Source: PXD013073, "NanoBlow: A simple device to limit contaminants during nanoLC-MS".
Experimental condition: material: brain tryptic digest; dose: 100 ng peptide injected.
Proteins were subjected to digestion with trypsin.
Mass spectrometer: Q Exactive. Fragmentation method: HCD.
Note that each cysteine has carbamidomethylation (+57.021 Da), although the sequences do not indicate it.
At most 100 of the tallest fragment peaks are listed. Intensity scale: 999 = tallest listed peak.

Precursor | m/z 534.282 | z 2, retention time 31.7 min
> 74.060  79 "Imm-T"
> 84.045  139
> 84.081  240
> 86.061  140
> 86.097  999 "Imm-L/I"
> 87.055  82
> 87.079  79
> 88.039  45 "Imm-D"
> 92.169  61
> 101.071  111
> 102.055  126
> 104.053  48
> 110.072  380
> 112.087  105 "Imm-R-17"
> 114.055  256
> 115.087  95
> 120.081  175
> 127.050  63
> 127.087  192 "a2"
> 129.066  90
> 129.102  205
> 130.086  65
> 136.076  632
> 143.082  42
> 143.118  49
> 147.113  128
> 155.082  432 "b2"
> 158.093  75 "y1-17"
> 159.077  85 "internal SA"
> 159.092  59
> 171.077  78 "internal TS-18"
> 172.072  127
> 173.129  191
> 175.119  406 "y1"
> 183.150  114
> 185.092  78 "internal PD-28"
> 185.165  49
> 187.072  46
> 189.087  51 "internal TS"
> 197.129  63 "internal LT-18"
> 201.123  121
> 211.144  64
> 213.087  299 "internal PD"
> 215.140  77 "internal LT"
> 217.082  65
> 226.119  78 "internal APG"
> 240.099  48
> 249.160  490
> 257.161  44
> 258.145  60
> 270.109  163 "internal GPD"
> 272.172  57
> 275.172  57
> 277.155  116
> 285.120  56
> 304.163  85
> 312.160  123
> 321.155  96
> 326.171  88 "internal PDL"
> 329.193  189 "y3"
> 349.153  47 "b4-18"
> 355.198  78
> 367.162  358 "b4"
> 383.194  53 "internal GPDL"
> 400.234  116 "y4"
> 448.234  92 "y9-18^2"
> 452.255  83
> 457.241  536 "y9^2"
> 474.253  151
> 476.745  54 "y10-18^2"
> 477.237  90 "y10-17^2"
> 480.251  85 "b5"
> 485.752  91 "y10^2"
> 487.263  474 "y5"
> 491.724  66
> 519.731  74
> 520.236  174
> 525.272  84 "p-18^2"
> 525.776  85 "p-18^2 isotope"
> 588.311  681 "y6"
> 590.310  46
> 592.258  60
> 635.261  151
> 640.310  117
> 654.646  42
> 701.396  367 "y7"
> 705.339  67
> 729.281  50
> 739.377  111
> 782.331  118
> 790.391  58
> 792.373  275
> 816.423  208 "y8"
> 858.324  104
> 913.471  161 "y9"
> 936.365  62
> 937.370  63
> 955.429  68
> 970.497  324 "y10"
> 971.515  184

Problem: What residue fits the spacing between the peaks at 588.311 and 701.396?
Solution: Gap 113.085: leucine or isoleucine (L/I), residue mass 113.084.

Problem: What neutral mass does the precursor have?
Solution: 1066.549 Da, i.e. (m/z − 1.00728) × 2.

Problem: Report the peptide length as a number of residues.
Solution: The peptide has 11 residues.

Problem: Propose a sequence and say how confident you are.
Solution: PGPDLTSAPGR (very strong, 99%)

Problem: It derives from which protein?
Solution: Rabphilin-3A (Rph3a, P47708), residues 213 to 223.

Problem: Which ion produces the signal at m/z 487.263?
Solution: You are looking at y5 at m/z 487.263, which corresponds to the last 5 residues (SAPGR), charge 1+.

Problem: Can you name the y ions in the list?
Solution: y1, y3, y4, y5, y6, y7, y8, y9 and y10.

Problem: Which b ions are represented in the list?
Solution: b2, b4 and b5.